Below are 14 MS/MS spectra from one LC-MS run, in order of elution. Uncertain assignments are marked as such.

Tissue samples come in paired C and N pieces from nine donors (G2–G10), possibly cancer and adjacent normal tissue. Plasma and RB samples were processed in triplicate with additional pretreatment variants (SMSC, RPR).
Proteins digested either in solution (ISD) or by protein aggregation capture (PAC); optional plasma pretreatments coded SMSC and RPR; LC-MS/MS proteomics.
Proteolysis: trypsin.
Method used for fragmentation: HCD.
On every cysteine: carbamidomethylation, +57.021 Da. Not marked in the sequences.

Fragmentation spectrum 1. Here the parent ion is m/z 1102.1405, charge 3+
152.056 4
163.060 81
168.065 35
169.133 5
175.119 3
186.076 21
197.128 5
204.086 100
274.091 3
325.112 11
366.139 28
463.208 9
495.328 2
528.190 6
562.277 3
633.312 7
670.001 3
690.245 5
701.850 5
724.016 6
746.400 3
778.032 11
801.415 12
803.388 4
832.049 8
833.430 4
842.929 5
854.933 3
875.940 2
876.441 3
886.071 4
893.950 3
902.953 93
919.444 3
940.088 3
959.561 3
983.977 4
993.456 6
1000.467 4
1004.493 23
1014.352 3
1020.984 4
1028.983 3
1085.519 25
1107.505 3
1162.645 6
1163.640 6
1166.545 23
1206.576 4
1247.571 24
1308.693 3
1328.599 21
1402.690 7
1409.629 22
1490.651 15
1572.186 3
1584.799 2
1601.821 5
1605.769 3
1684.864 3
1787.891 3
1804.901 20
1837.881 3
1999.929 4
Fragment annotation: 175.119 y_1; 463.208 y_3; 562.277 y_4; 633.312 y_5; 746.400 y_6; 833.430 y_7; 993.456 y_8; 1107.505 y_9; 1206.576 y_10; 1402.690 y_12; 701.850 y_12^2+; 495.328 b_5; 168.065 ox HexNAc-2H2O; 186.076 ox HexNAc-H2O; 204.086 ox HexNAc; 366.139 ox HexHexNAc; 528.190 ox Hex2HexNAc; 670.001 Y2^3+; 724.016 Y3^3+; 778.032 Y4^3+; 801.415 Y0^2+; 832.049 Y5^3+; 902.953 Y1^2+; 1004.493 Y2^2+; 1085.519 Y3^2+; 1166.545 Y4^2+; 1247.571 Y5^2+; 1601.821 Y0; 1804.901 Y1; 169.133 PV-CO internal; 197.128 PV internal
Proposed peptide: KAPVVNCSIAVCQR plus an N-glycan near 1703 Da; its composition is open
Confidence in the match: 0.90

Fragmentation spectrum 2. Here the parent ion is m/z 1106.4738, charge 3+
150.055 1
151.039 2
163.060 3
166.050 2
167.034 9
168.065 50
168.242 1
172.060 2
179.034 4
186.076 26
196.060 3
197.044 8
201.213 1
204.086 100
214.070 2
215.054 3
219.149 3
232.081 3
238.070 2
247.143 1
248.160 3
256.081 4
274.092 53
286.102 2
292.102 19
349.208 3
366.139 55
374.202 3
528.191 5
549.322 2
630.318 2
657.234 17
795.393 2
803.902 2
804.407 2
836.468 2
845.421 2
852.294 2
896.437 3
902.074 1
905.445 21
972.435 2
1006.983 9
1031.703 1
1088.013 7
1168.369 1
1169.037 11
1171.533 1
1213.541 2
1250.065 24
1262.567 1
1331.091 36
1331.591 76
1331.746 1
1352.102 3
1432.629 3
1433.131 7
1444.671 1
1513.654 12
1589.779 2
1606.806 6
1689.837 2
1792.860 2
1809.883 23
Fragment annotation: 248.160 y_2; 349.208 y_3; 549.322 y_5; 836.468 y_8; 247.143 b_2; 219.149 a_2; 168.065 ox HexNAc-2H2O; 186.076 ox HexNAc-H2O; 204.086 ox HexNAc; 274.092 ox NeuAc-H2O; 292.102 ox NeuAc; 366.139 ox HexHexNAc; 528.191 ox Hex2HexNAc; 657.234 ox HexHexNAcNeuAc; 803.902 Y0^2+; 905.445 Y1^2+; 1006.983 Y2^2+; 1088.013 Y3^2+; 1169.037 Y4^2+; 1250.065 Y5^2+; 1606.806 Y0; 1809.883 Y1; 804.407 Y0^2+ M+1
Proposed peptide: FVEGSHN[Glycan:HexNAc3Hex5NeuAc1]STVSLTTK
Confidence in the match: 0.90
Bonds covered: 5 of 14

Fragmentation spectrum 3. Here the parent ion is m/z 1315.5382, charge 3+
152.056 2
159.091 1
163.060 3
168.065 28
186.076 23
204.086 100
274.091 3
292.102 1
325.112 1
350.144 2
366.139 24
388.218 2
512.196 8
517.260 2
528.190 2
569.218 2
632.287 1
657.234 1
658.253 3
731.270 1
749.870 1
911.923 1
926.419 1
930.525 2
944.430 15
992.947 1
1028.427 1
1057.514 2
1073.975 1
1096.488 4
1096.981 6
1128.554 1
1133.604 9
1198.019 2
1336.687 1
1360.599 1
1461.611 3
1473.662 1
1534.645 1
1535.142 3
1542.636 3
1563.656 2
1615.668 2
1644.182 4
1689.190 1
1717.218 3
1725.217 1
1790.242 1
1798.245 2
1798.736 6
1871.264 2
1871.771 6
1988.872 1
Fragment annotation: 388.218 y_4; 517.260 y_5; 632.287 y_6; 944.430 y_9; 1057.514 y_10; 1128.554 y_11; 1473.662 y_14; 926.419 y_9-H2O; 1028.427 b_9-NH3; 168.065 ox HexNAc-2H2O; 186.076 ox HexNAc-H2O; 204.086 ox HexNAc; 366.139 ox HexHexNAc; 512.196 ox HexHexNAcFuc; 528.190 ox Hex2HexNAc; 1096.488 Y1^2+; 1198.019 Y2^2+; 1988.872 Y0; 159.091 W immonium; 1096.981 Y1^2+ M+1
Proposed peptide: WNNTGCQALPSQDEGPSK plus an N-glycan near 1956 Da; its composition is open
Confidence in the match: 0.90

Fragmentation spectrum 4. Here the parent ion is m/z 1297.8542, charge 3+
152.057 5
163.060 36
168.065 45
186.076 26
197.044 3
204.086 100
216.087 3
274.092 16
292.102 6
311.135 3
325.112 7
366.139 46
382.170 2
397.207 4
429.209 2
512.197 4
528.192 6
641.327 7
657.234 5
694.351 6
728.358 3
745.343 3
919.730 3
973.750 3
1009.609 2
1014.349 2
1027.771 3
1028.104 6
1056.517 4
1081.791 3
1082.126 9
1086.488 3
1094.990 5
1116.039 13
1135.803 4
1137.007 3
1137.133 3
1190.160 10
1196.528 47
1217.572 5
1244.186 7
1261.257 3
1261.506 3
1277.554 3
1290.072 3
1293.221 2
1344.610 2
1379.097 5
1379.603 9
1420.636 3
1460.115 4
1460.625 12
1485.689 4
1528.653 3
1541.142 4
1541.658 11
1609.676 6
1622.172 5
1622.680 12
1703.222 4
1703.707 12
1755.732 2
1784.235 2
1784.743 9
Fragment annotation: 397.207 y_3; 728.358 y_6; 641.327 b_5; 1086.488 b_9; 168.065 ox HexNAc-2H2O; 186.076 ox HexNAc-H2O; 204.086 ox HexNAc; 366.139 ox HexHexNAc; 528.192 ox Hex2HexNAc; 919.730 Y3^3+; 973.750 Y4^3+; 1027.771 Y5^3+; 1094.990 Y0^2+; 1196.528 Y1^2+; 1379.097 Y3^2+; 1460.115 Y4^2+; 1541.142 Y5^2+; 1028.104 Y5^3+ M+1; 1379.603 Y3^2+ M+1
Proposed peptide: LRNPCTSEQNCTSPFSYK carrying about 1703 Da of N-glycan of unsettled composition
Confidence in the match: 0.90

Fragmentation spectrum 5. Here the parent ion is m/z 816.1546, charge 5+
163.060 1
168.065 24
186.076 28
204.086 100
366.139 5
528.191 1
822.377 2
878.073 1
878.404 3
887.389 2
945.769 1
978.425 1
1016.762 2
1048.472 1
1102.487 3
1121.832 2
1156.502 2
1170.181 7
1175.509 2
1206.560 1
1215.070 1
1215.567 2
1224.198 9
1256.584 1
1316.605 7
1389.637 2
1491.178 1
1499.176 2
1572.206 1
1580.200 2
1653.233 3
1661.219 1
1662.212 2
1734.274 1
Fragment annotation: no ion series assigned
Proposed peptide: not identified

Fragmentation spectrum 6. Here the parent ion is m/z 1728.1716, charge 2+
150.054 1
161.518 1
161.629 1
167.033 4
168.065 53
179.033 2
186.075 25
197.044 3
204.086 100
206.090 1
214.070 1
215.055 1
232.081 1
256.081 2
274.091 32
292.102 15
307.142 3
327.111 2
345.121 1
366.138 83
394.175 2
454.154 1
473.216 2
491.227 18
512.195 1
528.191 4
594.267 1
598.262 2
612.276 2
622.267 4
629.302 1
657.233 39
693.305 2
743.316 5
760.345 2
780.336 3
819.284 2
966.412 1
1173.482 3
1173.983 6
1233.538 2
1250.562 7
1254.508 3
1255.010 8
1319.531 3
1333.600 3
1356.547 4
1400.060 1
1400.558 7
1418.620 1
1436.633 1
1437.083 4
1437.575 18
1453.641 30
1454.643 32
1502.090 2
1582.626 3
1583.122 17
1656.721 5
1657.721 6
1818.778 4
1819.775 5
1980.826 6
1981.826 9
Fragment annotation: 307.142 y_2; 394.175 y_3; 491.227 y_4; 622.267 y_5; 693.305 y_6; 780.336 y_7; 966.412 y_8; 629.302 b_6; 760.345 b_7; 473.216 y_4-H2O; 612.276 b_6-NH3; 743.316 b_7-NH3; 168.065 ox HexNAc-2H2O; 186.075 ox HexNAc-H2O; 204.086 ox HexNAc; 274.091 ox NeuAc-H2O; 292.102 ox NeuAc; 366.138 ox HexHexNAc; 528.191 ox Hex2HexNAc; 657.233 ox HexHexNAcNeuAc; 1250.562 Y0; 1453.641 Y1; 1656.721 Y2; 1818.778 Y3; 1980.826 Y4; 327.111 PSC-H2O internal; 345.121 PSC internal; 1454.643 Y1 M+1; 1657.721 Y2 M+1; 1819.775 Y3 M+1; 1981.826 Y4 M+1
Proposed peptide: LGNWSAMPSCK, glycosylated (about 2205 Da of glycan, composition uncertain)
Confidence in the match: 0.90

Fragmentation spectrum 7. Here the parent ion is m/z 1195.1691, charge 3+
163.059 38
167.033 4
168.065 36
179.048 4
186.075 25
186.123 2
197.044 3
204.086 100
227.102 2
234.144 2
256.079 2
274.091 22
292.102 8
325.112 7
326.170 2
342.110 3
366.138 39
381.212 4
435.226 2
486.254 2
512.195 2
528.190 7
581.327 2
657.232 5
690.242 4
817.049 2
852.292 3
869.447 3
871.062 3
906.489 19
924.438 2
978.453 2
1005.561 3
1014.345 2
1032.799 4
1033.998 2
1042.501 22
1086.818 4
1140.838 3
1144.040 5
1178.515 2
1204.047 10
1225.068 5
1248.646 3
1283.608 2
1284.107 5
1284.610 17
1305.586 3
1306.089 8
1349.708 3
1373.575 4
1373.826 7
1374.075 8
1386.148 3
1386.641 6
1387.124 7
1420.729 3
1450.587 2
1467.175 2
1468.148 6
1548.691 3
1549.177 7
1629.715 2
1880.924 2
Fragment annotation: 234.144 y_2; 381.212 y_3; 581.327 y_5; 906.489 y_8; 1005.561 y_9; 1248.646 y_11; 1420.729 y_13; 168.065 ox HexNAc-2H2O; 186.075 ox HexNAc-H2O; 204.086 ox HexNAc; 366.138 ox HexHexNAc; 528.190 ox Hex2HexNAc; 817.049 Y3^3+; 871.062 Y4^3+; 1042.501 Y1^2+; 1144.040 Y2^2+; 1225.068 Y3^2+; 1306.089 Y4^2+; 1387.124 Y5^2+; 1880.924 Y0; 227.102 PE internal; 326.170 EVP internal; 435.226 TVFS internal
Proposed peptide: SNSTAATNEVPEVTVFSK plus an N-glycan near 1703 Da; its composition is open
Confidence in the match: 0.90

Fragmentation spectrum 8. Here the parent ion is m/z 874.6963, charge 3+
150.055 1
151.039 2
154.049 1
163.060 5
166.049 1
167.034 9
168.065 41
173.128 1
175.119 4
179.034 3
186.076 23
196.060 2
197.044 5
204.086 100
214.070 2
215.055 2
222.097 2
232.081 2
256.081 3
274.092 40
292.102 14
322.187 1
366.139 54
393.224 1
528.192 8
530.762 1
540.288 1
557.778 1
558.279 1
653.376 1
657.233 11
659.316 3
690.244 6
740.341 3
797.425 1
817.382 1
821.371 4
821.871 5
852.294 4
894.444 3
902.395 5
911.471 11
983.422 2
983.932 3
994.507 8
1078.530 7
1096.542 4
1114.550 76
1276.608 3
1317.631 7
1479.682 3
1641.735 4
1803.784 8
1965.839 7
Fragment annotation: 175.119 y_1; 322.187 y_2; 393.224 y_3; 540.288 y_4; 653.376 y_5; 797.425 y_7; 168.065 ox HexNAc-2H2O; 186.076 ox HexNAc-H2O; 204.086 ox HexNAc; 274.092 ox NeuAc-H2O; 292.102 ox NeuAc; 366.139 ox HexHexNAc; 528.192 ox Hex2HexNAc; 557.778 Y1^2+; 657.233 ox HexHexNAcNeuAc; 659.316 Y2^2+; 740.341 Y3^2+; 821.371 Y4^2+; 902.395 Y5^2+; 911.471 Y0; 1114.550 Y1; 1317.631 Y2; 1479.682 Y3; 1641.735 Y4; 1803.784 Y5; 558.279 Y1^2+ M+1; 821.871 Y4^2+ M+1
Proposed peptide: N[Glycan:HexNAc3Hex5NeuAc1]GSLFAFR
Confidence in the match: 0.90
Bonds covered: 6 of 7

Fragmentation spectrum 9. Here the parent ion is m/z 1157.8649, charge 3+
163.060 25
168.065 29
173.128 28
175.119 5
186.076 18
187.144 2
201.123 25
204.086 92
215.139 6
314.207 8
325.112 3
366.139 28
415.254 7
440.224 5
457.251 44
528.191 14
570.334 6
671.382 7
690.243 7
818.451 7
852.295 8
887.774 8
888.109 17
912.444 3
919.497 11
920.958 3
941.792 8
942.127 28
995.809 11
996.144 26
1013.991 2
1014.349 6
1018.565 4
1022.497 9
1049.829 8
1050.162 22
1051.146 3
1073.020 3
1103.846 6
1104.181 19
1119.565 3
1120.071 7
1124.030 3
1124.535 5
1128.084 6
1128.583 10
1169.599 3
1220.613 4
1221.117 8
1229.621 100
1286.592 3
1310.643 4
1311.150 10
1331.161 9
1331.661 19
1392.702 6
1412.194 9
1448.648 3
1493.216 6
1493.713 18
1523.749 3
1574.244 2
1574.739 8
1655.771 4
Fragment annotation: 175.119 y_1; 457.251 y_4; 570.334 y_5; 671.382 y_6; 818.451 y_7; 919.497 y_8; 1018.565 y_9; 920.958 y_17^2+; 201.123 b_2; 314.207 b_3; 415.254 b_4; 440.224 y_4-NH3; 912.444 y_17-NH3^2+; 173.128 a_2; 168.065 ox HexNAc-2H2O; 186.076 ox HexNAc-H2O; 204.086 ox HexNAc; 366.139 ox HexHexNAc; 528.191 ox Hex2HexNAc; 887.774 Y2^3+; 941.792 Y3^3+; 995.809 Y4^3+; 1049.829 Y5^3+; 1128.084 Y0^2+; 1229.621 Y1^2+; 1331.161 Y2^2+; 1412.194 Y3^2+; 1493.216 Y4^2+; 1574.244 Y5^2+; 187.144 LT-CO internal; 215.139 LT internal; 888.109 Y2^3+ M+1; 996.144 Y4^3+ M+1; 1050.162 Y5^3+ M+1; 1128.583 Y0^2+ M+1; 1331.661 Y2^2+ M+1; 1493.713 Y4^2+ M+1; 1574.739 Y5^2+ M+1
Proposed peptide: TVLTPATNHMGN[Glycan:HexNAc2Hex5]VTFTIPANR
Confidence in the match: 0.90
Bonds covered: 10 of 20

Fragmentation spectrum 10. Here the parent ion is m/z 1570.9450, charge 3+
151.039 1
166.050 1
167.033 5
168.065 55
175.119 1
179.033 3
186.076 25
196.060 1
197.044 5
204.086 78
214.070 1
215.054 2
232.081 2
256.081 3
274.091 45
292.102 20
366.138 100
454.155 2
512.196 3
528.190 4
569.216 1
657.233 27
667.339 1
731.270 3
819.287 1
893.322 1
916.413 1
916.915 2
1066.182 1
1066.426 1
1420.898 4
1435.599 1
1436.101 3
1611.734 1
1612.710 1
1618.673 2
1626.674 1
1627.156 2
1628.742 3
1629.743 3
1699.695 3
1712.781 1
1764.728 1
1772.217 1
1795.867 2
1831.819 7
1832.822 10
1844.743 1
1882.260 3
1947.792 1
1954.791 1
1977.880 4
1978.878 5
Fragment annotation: no ion series assigned
Proposed peptide: no reliable match

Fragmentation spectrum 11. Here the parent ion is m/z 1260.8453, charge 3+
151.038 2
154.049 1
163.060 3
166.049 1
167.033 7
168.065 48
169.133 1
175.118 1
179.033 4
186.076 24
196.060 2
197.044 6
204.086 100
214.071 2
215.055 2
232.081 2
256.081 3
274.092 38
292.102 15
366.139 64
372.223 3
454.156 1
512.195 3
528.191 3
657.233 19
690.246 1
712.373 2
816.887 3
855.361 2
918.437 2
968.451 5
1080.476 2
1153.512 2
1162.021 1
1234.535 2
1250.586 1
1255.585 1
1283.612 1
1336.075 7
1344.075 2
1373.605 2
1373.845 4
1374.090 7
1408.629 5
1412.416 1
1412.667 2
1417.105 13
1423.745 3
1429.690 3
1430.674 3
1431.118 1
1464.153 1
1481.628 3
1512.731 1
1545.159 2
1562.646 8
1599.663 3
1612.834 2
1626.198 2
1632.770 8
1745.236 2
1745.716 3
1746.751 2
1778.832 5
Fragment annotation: no ion series assigned
Proposed peptide: not identified

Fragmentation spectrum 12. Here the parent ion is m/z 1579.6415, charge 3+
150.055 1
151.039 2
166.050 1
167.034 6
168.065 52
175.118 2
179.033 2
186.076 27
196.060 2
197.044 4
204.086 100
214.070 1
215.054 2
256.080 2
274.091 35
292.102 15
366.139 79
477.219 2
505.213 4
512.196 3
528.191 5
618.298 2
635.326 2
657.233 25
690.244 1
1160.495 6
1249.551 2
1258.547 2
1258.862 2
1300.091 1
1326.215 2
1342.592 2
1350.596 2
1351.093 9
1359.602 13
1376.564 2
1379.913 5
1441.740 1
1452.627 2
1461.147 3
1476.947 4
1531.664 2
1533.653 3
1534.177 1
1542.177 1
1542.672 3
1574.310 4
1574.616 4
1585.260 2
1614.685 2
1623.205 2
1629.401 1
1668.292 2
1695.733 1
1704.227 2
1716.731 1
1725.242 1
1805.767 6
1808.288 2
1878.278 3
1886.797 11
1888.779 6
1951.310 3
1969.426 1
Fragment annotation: 175.118 y_1; 1160.495 y_9; 1376.564 y_11; 635.326 b_5; 1716.731 y_15-NH3; 505.213 b_4-NH3; 618.298 b_5-NH3; 168.065 ox HexNAc-2H2O; 186.076 ox HexNAc-H2O; 204.086 ox HexNAc; 274.091 ox NeuAc-H2O; 292.102 ox NeuAc; 366.139 ox HexHexNAc; 512.196 ox HexHexNAcFuc; 528.191 ox Hex2HexNAc; 657.233 ox HexHexNAcNeuAc; 1359.602 Y1^2+; 1461.147 Y2^2+; 1534.177 Y2+Fuc^2+; 1542.177 Y3^2+; 1623.205 Y4^2+; 1704.227 Y5^2+; 1542.672 Y3^2+ M+1
Proposed peptide: QQQHLFGSNVTDCSGNFCLFR and an N-glycan of composition HexNAc4Hex6Fuc1NeuAc1 (+2221.788 Da), position not fixed by the fragments
Confidence in the match: 0.90

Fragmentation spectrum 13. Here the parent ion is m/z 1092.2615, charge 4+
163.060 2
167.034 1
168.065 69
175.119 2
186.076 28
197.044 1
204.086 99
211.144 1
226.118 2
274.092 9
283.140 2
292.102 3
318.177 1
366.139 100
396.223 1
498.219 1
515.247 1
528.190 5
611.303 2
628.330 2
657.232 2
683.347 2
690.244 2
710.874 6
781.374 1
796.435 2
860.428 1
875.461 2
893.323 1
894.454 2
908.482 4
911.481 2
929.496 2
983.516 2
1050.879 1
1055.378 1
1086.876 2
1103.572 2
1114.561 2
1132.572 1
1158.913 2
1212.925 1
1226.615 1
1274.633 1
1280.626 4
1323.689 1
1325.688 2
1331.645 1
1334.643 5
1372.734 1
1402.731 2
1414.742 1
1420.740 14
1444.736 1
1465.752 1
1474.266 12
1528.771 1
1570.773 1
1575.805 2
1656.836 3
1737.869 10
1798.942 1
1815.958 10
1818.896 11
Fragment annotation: no ion series assigned
Proposed peptide: unassigned

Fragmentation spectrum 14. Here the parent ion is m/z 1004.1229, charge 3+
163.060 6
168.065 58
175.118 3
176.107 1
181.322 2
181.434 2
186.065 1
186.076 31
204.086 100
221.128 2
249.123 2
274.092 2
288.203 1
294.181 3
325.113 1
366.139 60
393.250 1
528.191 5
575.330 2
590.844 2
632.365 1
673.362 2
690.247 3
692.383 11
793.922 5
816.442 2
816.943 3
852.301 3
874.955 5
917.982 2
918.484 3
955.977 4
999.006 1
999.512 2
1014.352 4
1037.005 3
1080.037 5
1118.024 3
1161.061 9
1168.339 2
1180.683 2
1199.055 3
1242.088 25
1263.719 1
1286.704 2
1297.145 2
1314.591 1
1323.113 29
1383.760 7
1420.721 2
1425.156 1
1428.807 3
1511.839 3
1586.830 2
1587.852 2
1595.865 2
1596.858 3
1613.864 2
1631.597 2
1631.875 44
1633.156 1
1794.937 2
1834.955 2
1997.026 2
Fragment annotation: 175.118 y_1; 288.203 y_2; 575.330 y_4; 1180.683 y_10; 590.844 y_10^2+; 249.123 b_2; 1263.719 y_11-H2O; 632.365 y_11-H2O^2+; 221.128 a_2; 168.065 ox HexNAc-2H2O; 186.076 ox HexNAc-H2O; 204.086 ox HexNAc; 366.139 ox HexHexNAc; 528.191 ox Hex2HexNAc; 816.442 Y1^2+; 917.982 Y2^2+; 999.006 Y3^2+; 1080.037 Y4^2+; 1161.061 Y5^2+; 1428.807 Y0; 1631.875 Y1; 1834.955 Y2; 294.181 PPV internal; 393.250 PPVV internal; 816.943 Y1^2+ M+1; 918.484 Y2^2+ M+1; 999.512 Y3^2+ M+1
Proposed peptide: FTPPVVN[Glycan:HexNAc3Hex6]VTWLR
Confidence in the match: 0.90
Bonds covered: 4 of 11